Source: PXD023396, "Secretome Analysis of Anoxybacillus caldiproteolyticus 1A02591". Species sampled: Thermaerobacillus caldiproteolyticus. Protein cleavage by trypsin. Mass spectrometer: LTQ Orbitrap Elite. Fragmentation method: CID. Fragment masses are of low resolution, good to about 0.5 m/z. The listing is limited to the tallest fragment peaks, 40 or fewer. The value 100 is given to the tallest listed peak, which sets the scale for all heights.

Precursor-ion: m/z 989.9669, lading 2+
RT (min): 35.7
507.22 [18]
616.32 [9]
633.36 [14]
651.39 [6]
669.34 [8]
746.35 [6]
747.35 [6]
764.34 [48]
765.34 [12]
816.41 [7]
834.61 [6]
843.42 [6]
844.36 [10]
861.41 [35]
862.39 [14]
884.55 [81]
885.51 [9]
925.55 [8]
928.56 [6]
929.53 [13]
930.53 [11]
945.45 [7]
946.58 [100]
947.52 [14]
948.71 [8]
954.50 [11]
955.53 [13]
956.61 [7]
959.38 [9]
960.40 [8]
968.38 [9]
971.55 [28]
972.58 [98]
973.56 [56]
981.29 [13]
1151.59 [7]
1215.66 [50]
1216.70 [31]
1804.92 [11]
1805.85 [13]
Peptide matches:
#1 MRELAVQSANDTNTSADR	60%
#2 none of these	40%
Observed mass: 1977.919 Da
Fragment annotation:
746.35,y7-18
764.34,y7
765.34,y7 13C
861.41,y8-18
862.39,y8-18 13C
968.38,b9-18
981.29,prec-18(2+)
1151.59,y11
1215.66,b11
1216.70,b11 13C
1804.92,b17
1805.85,b17 13C